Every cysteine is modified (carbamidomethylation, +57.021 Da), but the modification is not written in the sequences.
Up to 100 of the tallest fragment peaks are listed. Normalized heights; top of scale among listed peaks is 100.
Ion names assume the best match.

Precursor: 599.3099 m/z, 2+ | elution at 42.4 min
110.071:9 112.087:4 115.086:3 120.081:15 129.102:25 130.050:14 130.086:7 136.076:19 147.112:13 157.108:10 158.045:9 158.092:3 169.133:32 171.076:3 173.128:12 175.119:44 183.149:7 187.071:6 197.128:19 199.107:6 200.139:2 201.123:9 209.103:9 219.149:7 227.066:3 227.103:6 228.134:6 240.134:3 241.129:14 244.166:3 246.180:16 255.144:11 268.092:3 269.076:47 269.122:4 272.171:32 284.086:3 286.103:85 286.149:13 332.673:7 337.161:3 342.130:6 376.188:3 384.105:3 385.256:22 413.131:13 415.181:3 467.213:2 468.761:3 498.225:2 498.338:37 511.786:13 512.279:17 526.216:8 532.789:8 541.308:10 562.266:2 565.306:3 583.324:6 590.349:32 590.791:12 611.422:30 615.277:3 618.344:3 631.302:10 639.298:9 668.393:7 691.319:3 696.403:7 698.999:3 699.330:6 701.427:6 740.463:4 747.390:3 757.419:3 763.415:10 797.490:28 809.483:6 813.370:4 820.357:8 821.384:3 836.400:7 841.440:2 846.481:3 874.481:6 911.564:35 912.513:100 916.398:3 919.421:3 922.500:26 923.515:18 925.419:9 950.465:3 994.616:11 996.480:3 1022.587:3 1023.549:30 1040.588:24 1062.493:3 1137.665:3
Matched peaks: 175.119 y1 +R, 272.171 y2 +P, 385.256 y3 +L, 498.338 y4 +L, 611.422 y5 +I, 740.463 y6 +E, 797.490 y7 +G, 912.513 y8 +D, 158.045 b1 +(ac)-D, 286.103 b2 +Q, 813.370 b7, 157.108 y1-18, 158.092 y1-17, 255.144 y2-17, 1023.549 y9-17, 511.786 y9-18^2, 512.279 y9-17^2, 268.092 b2-18, 269.076 b2-17, 384.105 b3-17, 130.050 a1, 590.791 prec-17^2, 187.071 int(GE), 415.181 int(DGEI), 112.087 imm(R-17)
Plausible peptides:
- (ac)-DQDGEILLPR	99%
Modifications: acetylation on the N-terminus
Formula: C51H84N14O19
Precursor mass error: +1.3 ppm
Explained intensity: 48%
Bonds covered: 9 of 9
Protein match: Dickkopf-related protein 3 (DKK3, Q9UBP4)
Protein positions: 293-302

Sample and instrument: The material is from Homo sapiens. Peptides were generated by digestion with trypsin. Dissociation method: HCD.